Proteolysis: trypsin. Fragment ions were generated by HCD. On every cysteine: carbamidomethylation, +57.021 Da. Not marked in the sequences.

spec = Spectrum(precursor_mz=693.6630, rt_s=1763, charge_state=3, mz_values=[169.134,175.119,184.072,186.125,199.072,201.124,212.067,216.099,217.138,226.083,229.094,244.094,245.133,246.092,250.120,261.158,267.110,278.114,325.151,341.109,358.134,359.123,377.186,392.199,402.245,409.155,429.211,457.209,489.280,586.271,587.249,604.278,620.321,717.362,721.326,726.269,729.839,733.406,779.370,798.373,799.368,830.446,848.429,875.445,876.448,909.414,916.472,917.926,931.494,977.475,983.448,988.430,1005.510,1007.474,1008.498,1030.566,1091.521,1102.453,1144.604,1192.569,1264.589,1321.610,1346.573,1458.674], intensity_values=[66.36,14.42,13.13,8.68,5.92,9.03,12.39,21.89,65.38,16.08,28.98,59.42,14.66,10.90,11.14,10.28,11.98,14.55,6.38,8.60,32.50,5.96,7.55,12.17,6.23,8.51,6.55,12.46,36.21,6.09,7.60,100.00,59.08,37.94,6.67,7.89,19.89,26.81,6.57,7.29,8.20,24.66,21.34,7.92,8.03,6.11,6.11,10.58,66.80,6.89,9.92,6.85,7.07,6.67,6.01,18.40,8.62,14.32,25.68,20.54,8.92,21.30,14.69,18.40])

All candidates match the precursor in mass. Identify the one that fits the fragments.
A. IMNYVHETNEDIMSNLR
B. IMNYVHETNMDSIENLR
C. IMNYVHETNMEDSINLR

A
How many b and y ions does each candidate match? 17 for A, 12 for B and 12 for C.

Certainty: 99%
Annotation: 175.119 -> y1, 216.099 -> internal TN, 217.138 -> a2, 226.083 -> internal NE-H2O, 244.094 -> internal NE, 245.133 -> b2, 246.092 -> internal MN, 250.120 -> internal NY-CO, 267.110 -> internal HE, 278.114 -> internal NY, 341.109 -> internal NED-H2O, 359.123 -> internal NED, 377.186 -> internal NYV, 402.245 -> y3, 409.155 -> internal MNY, 489.280 -> y4, 604.278 -> b5-NH3, 620.321 -> y5, 721.326 -> b12-H2O^2, 729.839 -> y12^2, 733.406 -> y6, 779.370 -> y13^2, 848.429 -> y7, 909.414 -> y15-NH3^2, 917.926 -> y15^2, 977.475 -> y8, 983.448 -> y16^2, 1091.521 -> y9, 1192.569 -> y10, 1321.610 -> y11, 1346.573 -> b11, 1458.674 -> y12